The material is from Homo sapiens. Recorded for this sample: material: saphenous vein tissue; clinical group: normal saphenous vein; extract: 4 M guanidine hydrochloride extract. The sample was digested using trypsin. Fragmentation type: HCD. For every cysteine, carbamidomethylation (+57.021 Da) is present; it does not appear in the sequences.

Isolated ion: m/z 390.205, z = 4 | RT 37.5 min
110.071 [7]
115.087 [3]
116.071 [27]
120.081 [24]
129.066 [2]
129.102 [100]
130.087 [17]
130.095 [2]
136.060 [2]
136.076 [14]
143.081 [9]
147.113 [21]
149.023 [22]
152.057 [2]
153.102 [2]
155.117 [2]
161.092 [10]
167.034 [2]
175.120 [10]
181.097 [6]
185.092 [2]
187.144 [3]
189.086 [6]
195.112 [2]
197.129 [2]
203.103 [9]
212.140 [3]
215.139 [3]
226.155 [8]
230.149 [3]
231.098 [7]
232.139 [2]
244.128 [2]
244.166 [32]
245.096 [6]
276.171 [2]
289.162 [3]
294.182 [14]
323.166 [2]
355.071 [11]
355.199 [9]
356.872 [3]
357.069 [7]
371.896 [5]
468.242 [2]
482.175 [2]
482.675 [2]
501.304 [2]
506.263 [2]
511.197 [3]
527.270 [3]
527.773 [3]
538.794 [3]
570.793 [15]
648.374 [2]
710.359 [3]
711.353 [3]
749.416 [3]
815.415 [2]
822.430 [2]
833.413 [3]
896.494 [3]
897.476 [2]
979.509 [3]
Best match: STTKPM[Oxidation]FTFKEPK
Match probability: 0.99
Molecular formula: C71H112N16O21S; Intensity explained: 52%; Source protein: Synaptopodin-2 (SYNPO2, Q9UMS6); Residues: 691-703; Organism: Homo sapiens; Precursor neutral mass: 1556.791 Da; Residues whose order the peaks leave open: S1-T2, T3-K4, P5-M6, K10-E11
Assigned peaks:
110.071 [7] <?>
115.087 [3] <?>
116.071 [27] <?>
120.081 [24] <immonium F>
129.066 [2] <?>
129.102 [100] <y1-H2O>
130.087 [17] <y1-NH3>
130.095 [2] <?>
136.060 [2] <?>
136.076 [14] <?>
143.081 [9] <?>
147.113 [21] <y1>
149.023 [22] <?>
152.057 [2] <?>
153.102 [2] <?>
155.117 [2] <?>
161.092 [10] <a2>
167.034 [2] <?>
175.120 [10] <?>
181.097 [6] <?>
185.092 [2] <?>
187.144 [3] <?>
189.086 [6] <b2>
195.112 [2] <?>
197.129 [2] <?>
203.103 [9] <?>
212.140 [3] <?>
215.139 [3] <?>
226.155 [8] <y2-H2O>
230.149 [3] <?>
231.098 [7] <?>
232.139 [2] <?>
244.128 [2] <?>
244.166 [32] <y2>
245.096 [6] <?>
276.171 [2] <?>
289.162 [3] <?>
294.182 [14] <?>
323.166 [2] <?>
355.071 [11] <?>
355.199 [9] <y3-H2O>
356.872 [3] <?>
357.069 [7] <?>
371.896 [5] <?>
468.242 [2] <?>
482.175 [2] <?>
482.675 [2] <?>
501.304 [2] <y4>
506.263 [2] <int TFKE>
511.197 [3] <?>
527.270 [3] <?>
527.773 [3] <?>
538.794 [3] <y9-CH4SO^2+>
570.793 [15] <y9^2+>
648.374 [2] <y5>
710.359 [3] <?>
711.353 [3] <?>
749.416 [3] <y6>
815.415 [2] <?>
822.430 [2] <?>
833.413 [3] <?>
896.494 [3] <y7>
897.476 [2] <?>
979.509 [3] <?>